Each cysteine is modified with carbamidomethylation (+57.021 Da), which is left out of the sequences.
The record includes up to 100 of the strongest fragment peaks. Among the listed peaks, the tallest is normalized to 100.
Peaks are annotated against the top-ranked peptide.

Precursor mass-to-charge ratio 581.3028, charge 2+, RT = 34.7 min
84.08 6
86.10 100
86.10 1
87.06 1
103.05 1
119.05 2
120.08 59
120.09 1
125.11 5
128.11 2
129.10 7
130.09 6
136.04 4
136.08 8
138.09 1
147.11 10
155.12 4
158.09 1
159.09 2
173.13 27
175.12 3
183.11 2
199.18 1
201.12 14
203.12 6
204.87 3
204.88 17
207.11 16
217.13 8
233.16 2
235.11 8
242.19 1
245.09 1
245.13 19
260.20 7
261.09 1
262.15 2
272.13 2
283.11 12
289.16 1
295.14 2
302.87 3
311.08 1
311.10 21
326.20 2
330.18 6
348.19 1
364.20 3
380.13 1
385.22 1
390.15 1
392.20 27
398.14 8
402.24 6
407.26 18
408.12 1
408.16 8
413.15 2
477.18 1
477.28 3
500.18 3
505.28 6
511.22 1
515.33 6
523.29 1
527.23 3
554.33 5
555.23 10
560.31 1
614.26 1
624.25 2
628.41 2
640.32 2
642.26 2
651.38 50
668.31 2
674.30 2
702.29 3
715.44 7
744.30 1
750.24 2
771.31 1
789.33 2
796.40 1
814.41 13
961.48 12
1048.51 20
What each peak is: y_1 at 147.11 | y_2 at 260.20 | y_3 at 407.26 | y_4 at 554.33 | y_5 at 651.38 | y_5 2+ at 326.20 | y_6 at 814.41 | y_7 at 961.48 | y_8 at 1048.51 | b_2 at 201.12 | b_3 at 348.19 | b_4 at 511.22 | y_1-H2O at 129.10 | y_1-NH3 at 130.09 | y_2-H2O at 242.19 | b_2-H2O at 183.11 | b_3-H2O at 330.18 | a_2 at 173.13 | int(SF-CO) at 207.11 | int(PF-CO) at 217.13 | int(SF) at 235.11 | int(PF) at 245.13 | int(M[+31.9898]P) at 261.09 | int(FM[+31.9898]-CO) at 283.11 | int(FF) at 295.14 | int(FM[+31.9898]) at 311.10 | int(SFM[+31.9898]-H2O) at 380.13 | int(PFF) at 392.20 | int(SFM[+31.9898]) at 398.14 | int(FM[+31.9898]P) at 408.16 | int(PFFL) at 505.28 | int(FM[+31.9898]PF) at 555.23 | imm(K-NH3) at 84.08 | imm(L/I) at 86.10 | imm(F) at 120.08
Proposed sequence: LSFM[+31.9898]PFFLK, 90%
Modifications: dioxidation on M4; Calculated monoisotopic mass: 1160.5940 Da; Intensity explained: 78%; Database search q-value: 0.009; Organism: Mus musculus; Neutral mass: 1160.591 Da; Residues whose order the peaks leave open: none

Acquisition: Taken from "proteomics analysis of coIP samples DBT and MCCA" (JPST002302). Derived from Mus musculus. Sample details: treatment: anti-DBT antibody pull-down. The proteins were cleaved with trypsin. Mass spectrometer Q Exactive, fragmentation HCD.